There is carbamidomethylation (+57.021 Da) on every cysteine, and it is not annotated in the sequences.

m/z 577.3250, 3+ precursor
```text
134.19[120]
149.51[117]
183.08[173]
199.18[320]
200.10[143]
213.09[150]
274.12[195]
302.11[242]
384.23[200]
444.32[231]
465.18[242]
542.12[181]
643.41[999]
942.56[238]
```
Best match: IIDWYPDAIAQLALK (60%)
Neutral mass: 1728.953 Da
Explained peaks:
- 199.18: a2
- 200.10: int. AQ
- 213.09: int. PD
- 274.12: int. DW-CO
- 302.11: int. DW
- 384.23: int. AIAQ
- 444.32: y4
- 465.18: int. DWY
- 643.41: y6
- 942.56: y9

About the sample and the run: Taxon: Mus musculus. Recorded for this sample: strain: LLCsr; tumor type: lung cancer; extract: membrane-enriched fraction. Proteins were subjected to digestion with trypsin. Acquired on Q Exactive with HCD.